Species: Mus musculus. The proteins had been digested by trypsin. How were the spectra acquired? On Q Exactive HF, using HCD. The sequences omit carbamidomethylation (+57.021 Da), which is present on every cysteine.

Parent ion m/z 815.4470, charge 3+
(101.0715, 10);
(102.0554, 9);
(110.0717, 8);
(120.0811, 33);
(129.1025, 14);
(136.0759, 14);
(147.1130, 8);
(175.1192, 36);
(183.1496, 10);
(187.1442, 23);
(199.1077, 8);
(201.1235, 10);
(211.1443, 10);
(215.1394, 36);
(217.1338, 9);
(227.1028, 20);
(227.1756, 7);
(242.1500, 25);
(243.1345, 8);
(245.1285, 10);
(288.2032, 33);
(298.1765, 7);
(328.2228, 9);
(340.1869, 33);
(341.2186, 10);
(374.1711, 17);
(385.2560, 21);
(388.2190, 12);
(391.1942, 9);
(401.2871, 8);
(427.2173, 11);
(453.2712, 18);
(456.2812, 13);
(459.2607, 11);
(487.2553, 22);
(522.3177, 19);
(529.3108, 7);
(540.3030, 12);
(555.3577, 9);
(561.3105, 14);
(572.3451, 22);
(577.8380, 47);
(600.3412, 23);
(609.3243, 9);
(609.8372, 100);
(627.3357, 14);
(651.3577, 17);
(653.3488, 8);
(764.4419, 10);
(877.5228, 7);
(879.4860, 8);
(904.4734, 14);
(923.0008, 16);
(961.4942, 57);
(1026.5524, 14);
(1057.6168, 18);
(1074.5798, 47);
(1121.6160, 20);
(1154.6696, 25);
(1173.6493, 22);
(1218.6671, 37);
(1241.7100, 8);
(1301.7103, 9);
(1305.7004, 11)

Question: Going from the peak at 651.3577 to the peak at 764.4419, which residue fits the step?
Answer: That is a gap of 113.0842, so it matches leucine or isoleucine (L/I) (residue mass 113.0841).

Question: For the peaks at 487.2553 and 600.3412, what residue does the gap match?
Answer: Taking the difference yields 113.0859, in agreement with leucine or isoleucine (L/I), residue mass 113.0841.

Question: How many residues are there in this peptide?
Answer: A total of 21 residues.

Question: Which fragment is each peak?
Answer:
* 175.12 = y1 +R
* 288.20 = y2 +L
* 385.26 = y3 +P
* 522.32 = y4 +H
* 651.36 = y5 +E
* 764.44 = y6 +I
* 877.52 = y7 +L
* 1121.62 = y9 +PM[Oxidation]
* 561.31 = y9++
* 1218.67 = y10 +P
* 609.84 = y10++
* 1305.70 = y11 +S
* 653.35 = y11++
* 923.00 = y16++
* 245.13 = b2 +FP
* 374.17 = b3 +E
* 487.26 = b4 +L
* 600.34 = b5 +L
* 1026.55 = b9
* 1057.62 = y9-CH4SO
* 529.31 = y9-CH4SO++
* 1154.67 = y10-CH4SO
* 577.84 = y10-CH4SO++
* 217.13 = a2
* 459.26 = a4
* 572.35 = a5
* 183.15 = internal LP-CO
* 199.11 = internal PE-CO
* 201.12 = internal LS
* 211.14 = internal LP
* 215.14 = internal EL-CO
* 227.10 = internal PE
* 227.18 = internal LL
* 243.13 = internal EL
* 298.18 = internal PLS
* 340.19 = internal PEL
* 427.22 = internal PLSE
* 453.27 = internal PELL
* 540.30 = internal PLSEL
* 627.34 = internal PLSELS
* 102.06 = immonium E
* 110.07 = immonium H
* 120.08 = immonium F

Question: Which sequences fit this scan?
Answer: FPELLPLSELSPPM[Oxidation]LIEHPLR
Confidence: 99%
Alternative assignments: none in contention

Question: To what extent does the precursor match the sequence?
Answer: Since the calculated m/z is 815.4468, the error works out to +0.3 ppm.